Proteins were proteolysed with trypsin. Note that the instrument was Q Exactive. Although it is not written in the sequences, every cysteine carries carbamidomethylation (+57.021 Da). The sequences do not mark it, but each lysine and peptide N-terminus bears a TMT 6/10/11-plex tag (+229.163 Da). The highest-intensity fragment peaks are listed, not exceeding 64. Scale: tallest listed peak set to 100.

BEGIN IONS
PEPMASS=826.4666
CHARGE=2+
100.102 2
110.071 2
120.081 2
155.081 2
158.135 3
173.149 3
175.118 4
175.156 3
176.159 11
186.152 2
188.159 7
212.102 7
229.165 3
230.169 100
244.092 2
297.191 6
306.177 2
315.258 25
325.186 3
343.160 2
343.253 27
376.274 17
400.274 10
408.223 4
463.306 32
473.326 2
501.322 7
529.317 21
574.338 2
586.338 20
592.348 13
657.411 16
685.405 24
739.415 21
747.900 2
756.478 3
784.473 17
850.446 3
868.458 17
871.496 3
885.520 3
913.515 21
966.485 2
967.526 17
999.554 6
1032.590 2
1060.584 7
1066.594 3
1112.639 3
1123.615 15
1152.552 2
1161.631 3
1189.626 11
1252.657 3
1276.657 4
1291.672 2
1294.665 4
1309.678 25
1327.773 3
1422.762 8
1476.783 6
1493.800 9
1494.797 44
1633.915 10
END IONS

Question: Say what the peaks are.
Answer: y1 +K at 376.274, y2 +S at 463.306, y3 +E at 592.348, y4 +F at 739.415, y5 +E at 868.458, y6 +V at 967.526, y7 +V at 1066.594, y8 +G at 1123.615, y9 +E at 1252.657, y10 +G at 1309.678, b1 +I at 343.253, b2 +G at 400.274, b3 +E at 529.317, b4 +G at 586.338, b5 +V at 685.405, b6 +V at 784.473, b7 +E at 913.515, b8 +F at 1060.584, b9 +E at 1189.626, b10 +S at 1276.657, y3-H2O at 574.338, y5-H2O at 850.446, y10-H2O at 1291.672, a1 at 315.258, a3 at 501.322, a5 at 657.411, a6 at 756.478, a7 at 885.520, a8 at 1032.590, a9 at 1161.631, internal GEG at 244.092, internal GEGV at 343.160, F immonium at 120.081, tag ion at 230.169

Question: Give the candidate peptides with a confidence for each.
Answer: IGEGVVEFESK, 99%

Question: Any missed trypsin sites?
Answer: No missed cleavages.

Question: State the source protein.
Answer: RRM domain-containing protein (NEMVEDRAFT_v1g26678, A7SAJ5), residues 143 to 153.

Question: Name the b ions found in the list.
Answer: b1, b2, b3, b4, b5, b6, b7, b8, b9 and b10.